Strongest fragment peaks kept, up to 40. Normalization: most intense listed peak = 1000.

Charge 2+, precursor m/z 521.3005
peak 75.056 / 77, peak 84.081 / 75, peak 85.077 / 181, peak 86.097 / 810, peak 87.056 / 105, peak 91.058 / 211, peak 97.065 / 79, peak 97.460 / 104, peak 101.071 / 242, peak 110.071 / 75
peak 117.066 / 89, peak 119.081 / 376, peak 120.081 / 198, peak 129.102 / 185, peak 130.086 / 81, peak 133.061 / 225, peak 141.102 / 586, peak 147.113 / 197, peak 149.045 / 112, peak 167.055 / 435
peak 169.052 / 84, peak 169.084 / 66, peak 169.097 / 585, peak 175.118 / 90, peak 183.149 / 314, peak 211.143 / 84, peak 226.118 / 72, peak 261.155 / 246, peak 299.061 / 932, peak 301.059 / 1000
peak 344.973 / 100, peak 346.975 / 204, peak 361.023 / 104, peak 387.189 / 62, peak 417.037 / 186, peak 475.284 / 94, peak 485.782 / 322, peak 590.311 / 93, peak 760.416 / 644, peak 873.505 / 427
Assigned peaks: imm K-NH3 = 84.081, imm L/I = 86.097, imm N = 87.056, y1-H2O+ = 129.102, y1-NH3+ = 130.086, a2+ = 141.102, y1+ = 147.113, b2+ = 169.097, int(PL-CO) = 183.149, int(PL) = 211.143, y2+ = 261.155, int(GIDT) = 387.189, y4+ = 475.284, y9++ = 485.782, y5+ = 590.311, y7+ = 760.416, y8+ = 873.505
Proposed peptide: APLGIDTINK (almost certain)
Monoisotopic mass: 1040.5866 Da | Precursor mass error: -0.2 ppm | Cleavages seen: 7 of 9 | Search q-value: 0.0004 | Species: Chlamydomonas reinhardtii | Precursor neutral mass: 1040.586 Da | Stretches of unproven order: G4-I5, T7-I8

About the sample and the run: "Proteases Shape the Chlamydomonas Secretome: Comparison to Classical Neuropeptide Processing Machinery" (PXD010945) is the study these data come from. Sample organism: Chlamydomonas reinhardtii. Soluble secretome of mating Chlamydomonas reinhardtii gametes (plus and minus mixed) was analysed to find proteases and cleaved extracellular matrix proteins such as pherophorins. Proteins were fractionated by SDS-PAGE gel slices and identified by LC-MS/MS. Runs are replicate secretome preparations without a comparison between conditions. Conditions of this sample: material: soluble secretome of mating gametes; extract: SDS-PAGE gel slice, tryptic digest. The digest was prepared with trypsin. Instrument = Orbitrap Fusion.